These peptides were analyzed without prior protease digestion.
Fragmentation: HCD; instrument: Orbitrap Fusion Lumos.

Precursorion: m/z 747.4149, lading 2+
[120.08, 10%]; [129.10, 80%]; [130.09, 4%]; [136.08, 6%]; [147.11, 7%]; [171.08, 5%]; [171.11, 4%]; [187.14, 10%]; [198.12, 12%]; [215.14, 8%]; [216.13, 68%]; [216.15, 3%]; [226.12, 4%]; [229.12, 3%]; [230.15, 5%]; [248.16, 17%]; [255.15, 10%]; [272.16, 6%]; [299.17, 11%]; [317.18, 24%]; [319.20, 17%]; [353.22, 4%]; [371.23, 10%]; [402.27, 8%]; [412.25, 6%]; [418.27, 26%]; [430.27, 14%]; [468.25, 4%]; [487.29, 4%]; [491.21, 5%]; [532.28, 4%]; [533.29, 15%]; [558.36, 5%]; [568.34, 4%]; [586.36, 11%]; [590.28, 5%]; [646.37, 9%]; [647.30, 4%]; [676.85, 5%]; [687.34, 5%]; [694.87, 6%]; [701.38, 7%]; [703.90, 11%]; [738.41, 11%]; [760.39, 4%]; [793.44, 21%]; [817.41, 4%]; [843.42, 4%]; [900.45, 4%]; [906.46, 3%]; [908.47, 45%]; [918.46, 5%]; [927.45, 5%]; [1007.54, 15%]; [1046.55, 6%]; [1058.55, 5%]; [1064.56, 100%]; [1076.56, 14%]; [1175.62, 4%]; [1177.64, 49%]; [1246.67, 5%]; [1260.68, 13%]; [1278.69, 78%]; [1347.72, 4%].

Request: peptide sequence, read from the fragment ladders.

The 2+ precursor ion, m/z 747.4149, has neutral mass 1492.815 Da.

y ions read from the C-terminal end; the starting point is water plus a proton (19.018):
y1 147.11: +128.09 = K
y2 248.16: +101.05 = T
y3 319.20: +71.04 = A
y4 418.27: +99.07 = V
y5 533.29: +115.02 = D
y6 646.37: +113.08 = L/I
y7 793.44: +147.07 = F
y8 908.47: +115.03 = D
y9 1007.54: +99.07 = V
y10 1064.56: +57.02 = G
y11 1177.64: +113.08 = L/I
y12 1278.69: +101.05 = T
MH+ minus the last y ion: 215.13 = possibly K + S

b series, reading in from the N-terminus, initial value a proton (1.007):
b2 216.13: +215.12 = possibly K + S
b3 317.18: +101.05 = T
b4 430.27: +113.09 = L/I
b5 487.29: +57.02 = G
b6 586.36: +99.07 = V
b7 701.38: +115.02 = D
b(n) 1076.56: +375.18 = an unassigned stretch
b(n) 1175.62: +99.06 = V
b(n) 1246.67: +71.05 = A
b(n) 1347.72: +101.05 = T
From the final b ion to the whole peptide (MH+ minus water): 128.09 = K

Partial sequence: [gap 215.12]TLGVDFLDVATK. L is written for L/I.

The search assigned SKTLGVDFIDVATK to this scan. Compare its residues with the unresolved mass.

215.12 Da is SK, whose residues add up to 215.127.
Whole peptide: calculated 1492.814 Da, measured 1492.815.

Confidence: very high
Annotation: 120.08 [imm(F)], 129.10 [y1-H2O], 130.09 [y1-NH3], 147.11 [y1], 171.11 [LG internal], 187.14 [TL-CO internal], 198.12 [b2-H2O], 215.14 [TL internal], 216.13 [b2], 229.12 [ID internal], 230.15 [y2-H2O], 248.16 [y2], 272.16 [TLG internal], 299.17 [b3-H2O], 317.18 [b3], 319.20 [y3], 371.23 [TLGV internal], 402.27 [a4], 412.25 [b4-H2O], 418.27 [y4], 430.27 [b4], 487.29 [b5], 491.21 [DFID internal], 533.29 [y5], 558.36 [a6], 568.34 [b6-H2O], 586.36 [b6], 646.37 [y6], 701.38 [b7], 703.90 [y13^2], 738.41 [p-H2O^2], 793.44 [y7], 908.47 [y8], 1007.54 [y9], 1046.55 [y10-H2O], 1058.55 [b10-H2O], 1064.56 [y10], 1076.56 [b10], 1175.62 [b11], 1177.64 [y11], 1246.67 [b12], 1260.68 [y12-H2O], 1278.69 [y12], 1347.72 [b13]